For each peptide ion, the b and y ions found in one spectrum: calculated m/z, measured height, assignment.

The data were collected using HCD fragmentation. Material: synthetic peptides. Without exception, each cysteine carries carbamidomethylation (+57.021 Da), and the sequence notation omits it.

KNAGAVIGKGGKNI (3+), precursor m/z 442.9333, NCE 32
[541.309,100] "b6"
[673.399,64] "y7"
[442.241,41] "b5"
[488.283,36] "y5"
[786.483,24] "y8"
[243.145,21] "b2"
[337.203,17] "y7 2+"
[393.745,16] "y8 2+"
[599.849,16] "y13 2+"
[246.145,15] "y2"
[542.827,13] "y12 2+"
[132.102,12] "y1"
[616.378,11] "y6"
[654.393,11] "b7"
[431.261,8] "y4"
[598.349,8] "b13 2+"
[885.552,8] "y9"
[308.692,7] "y6 2+"
[477.280,7] "b11 2+"
[1013.610,7] "y11"
[711.415,5] "b8"
[314.182,4] "b3"
[374.240,4] "y3"
[839.510,4] "b9"
[953.553,4] "b11"
[371.204,3] "b4"
[478.798,3] "y10 2+"
[956.589,3] "y10"

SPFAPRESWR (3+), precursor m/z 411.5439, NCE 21
[524.770,100] "y8 2+"
[451.236,21] "y7 2+"
[573.296,17] "y9 2+"
[415.717,15] "y6 2+"
[185.092,10] "b2"
[332.160,2] "b3"
[403.198,1] "b4"

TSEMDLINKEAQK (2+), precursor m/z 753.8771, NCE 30
[717.389,100] "y6"
[830.473,82] "y7"
[1058.584,71] "y9"
[318.130,65] "b3"
[659.837,59] "y11 2+"
[943.557,53] "y8"
[147.113,41] "y1"
[346.208,41] "y3"
[564.197,41] "b5"
[595.316,41] "y10 2+"
[703.353,41] "y12 2+"
[1189.625,41] "y10"
[189.087,35] "b2"
[475.251,29] "y4"
[677.281,29] "b6"
[603.346,24] "y5"
[1232.583,24] "b11"
[275.171,18] "y2"
[1161.546,18] "b10"
[1318.667,18] "y11"
[449.170,12] "b4"
[472.282,12] "y8 2+"
[529.796,12] "y9 2+"
[790.365,12] "b7"
[1360.641,12] "b12"